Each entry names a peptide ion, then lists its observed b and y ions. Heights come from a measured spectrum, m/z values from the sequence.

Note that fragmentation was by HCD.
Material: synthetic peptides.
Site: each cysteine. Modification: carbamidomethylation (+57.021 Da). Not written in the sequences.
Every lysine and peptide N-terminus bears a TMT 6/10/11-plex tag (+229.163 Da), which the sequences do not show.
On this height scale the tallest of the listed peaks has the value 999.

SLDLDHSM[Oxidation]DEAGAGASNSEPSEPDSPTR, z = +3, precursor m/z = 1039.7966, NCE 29
175.119 30 y1
317.202 30 b1
373.219 110 y3
430.286 20 b2
455.745 110 b6^2+
460.251 509 y4
493.233 40 y9^2+
499.261 120 b7^2+
545.313 180 b3
572.779 70 b8^2+
575.278 20 y5
630.292 310 b9^2+
658.397 40 b4
672.331 519 y6
694.814 410 b10^2+
730.332 320 b11^2+
758.843 330 b12^2+
773.424 340 b5
794.362 280 b13^2+
801.374 60 y7
822.872 270 b14^2+
858.391 190 b15^2+
888.406 70 y8
901.907 60 b16^2+
910.483 180 b6
958.928 90 b17^2+
985.458 999 y9
997.515 70 b7
1002.444 40 b18^2+
1066.966 210 b19^2+
1114.501 130 y10
1115.492 60 b20^2+
1172.983 30 y23^2+
1201.533 200 y11
1223.529 60 b22^2+
1259.578 40 b9
1315.576 160 y12
1329.569 20 b24^2+
1388.620 40 b10
1402.608 310 y13
1459.657 60 b11
1473.645 110 y14
1516.679 20 b12
1530.667 290 y15
1587.716 30 b13
1601.704 70 y16
1658.725 190 y17
1729.762 70 y18
1858.805 30 y19
1973.832 20 y20

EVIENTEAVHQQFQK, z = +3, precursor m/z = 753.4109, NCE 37
252.671 10 y2^2+
326.205 10 y3^2+
359.213 290 b1
376.276 539 y1
454.264 20 y5^2+
458.281 370 b2
504.334 480 y2
522.793 569 y6^2+
571.365 509 b3
607.846 70 y8^2+
651.403 839 y3
676.356 200 b10^2+
700.408 529 b4
722.891 20 y10^2+
740.386 250 b11^2+
779.461 849 y4
779.912 30 y11^2+
804.415 120 b12^2+
814.451 430 b5
844.434 20 y12^2+
877.949 50 b13^2+
907.520 669 y5
915.498 290 b6
941.978 40 b14^2+
950.510 20 y14^2+
1044.541 999 b7
1115.578 999 b8
1143.647 60 y7
1214.647 689 b9
1343.727 30 y9
1351.706 30 b10

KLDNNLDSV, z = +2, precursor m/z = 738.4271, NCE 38
118.086 10 y1
205.118 60 y2
465.295 140 b4^2+
522.316 629 b5^2+
578.858 200 b6^2+
636.372 999 b7^2+
679.888 130 b8^2+
700.512 10 b2
815.539 60 b3
929.582 30 b4
1043.625 60 b5
1271.736 20 b7

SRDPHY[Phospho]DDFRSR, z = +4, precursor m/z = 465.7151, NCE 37
175.119 40 y1
209.630 20 y3^2+
237.155 40 b2^2+
262.151 90 y2
283.164 999 y4^2+
294.669 250 b3^2+
340.677 50 y5^2+
392.492 10 y8^3+
394.171 20 b7^3+
411.725 70 b5^2+
424.843 40 y9^3+
473.303 20 b2
519.706 30 y7^2+
533.239 20 b6^2+
565.320 10 y4
588.235 50 y8^2+
588.330 70 b3
590.753 90 b7^2+
636.761 50 y9^2+
648.266 180 b8^2+
1038.404 10 y7

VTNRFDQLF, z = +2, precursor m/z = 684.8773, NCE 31
166.086 40 y1
279.170 40 y2
329.239 80 b1
350.719 50 b4^2+
424.253 20 b5^2+
430.286 30 b2
481.766 999 b6^2+
544.329 30 b3
545.796 300 b7^2+
602.338 300 b8^2+
700.430 10 b4
825.425 20 y6
939.468 20 y7
962.526 40 b6
1040.516 190 y8
1090.584 50 b7
1203.668 10 b8

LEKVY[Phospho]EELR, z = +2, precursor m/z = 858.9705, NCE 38
175.119 739 y1
288.203 999 y2
343.254 410 b1
417.246 230 y3
464.815 70 b4^2+
472.297 300 b2
546.288 50 y4
586.330 40 b5^2+
623.326 150 y7^2+
650.851 110 b6^2+
687.847 70 y8^2+
715.373 230 b7^2+
771.915 230 b8^2+
789.318 90 y5
888.386 90 y6
928.623 100 b4
1245.644 70 y7
1300.695 90 b6
1374.687 60 y8
1429.738 220 b7
1542.822 140 b8

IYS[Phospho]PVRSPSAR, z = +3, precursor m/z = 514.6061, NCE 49
175.119 999 y1
215.624 40 y4^2+
246.156 60 y2
333.188 110 y3
337.191 60 y6^2+
343.254 709 b1
386.725 10 y7^2+
430.241 410 y4
435.251 140 y8^2+
506.318 200 b2
517.273 410 y5
673.374 30 y6

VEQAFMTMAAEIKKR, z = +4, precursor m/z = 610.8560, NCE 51
175.119 220 y1
329.239 420 b1
334.911 10 y4^3+
458.281 799 b2
501.863 30 y4^2+
532.377 30 y2
586.340 999 b3
601.903 40 y6^2+
637.421 60 y7^2+
657.377 619 b4
702.942 40 y8^2+
753.466 30 y9^2+
804.445 140 b5
889.635 10 y3
935.486 20 b6

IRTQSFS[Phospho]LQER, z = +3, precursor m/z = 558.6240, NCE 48
175.119 999 y1
250.181 80 b2^2+
300.705 40 b3^2+
304.162 120 y2
343.254 659 b1
364.734 60 b4^2+
408.250 180 b5^2+
432.220 200 y3
481.785 160 b6^2+
499.355 20 b2
545.304 160 y4
600.403 150 b3
815.494 30 b5
962.562 30 b6

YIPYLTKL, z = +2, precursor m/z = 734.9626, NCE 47
393.234 999 b1
489.360 110 y2
506.318 240 b2
590.407 140 y3
603.370 20 b3
703.492 60 y4
766.434 30 b4
866.555 30 y5
963.608 70 y6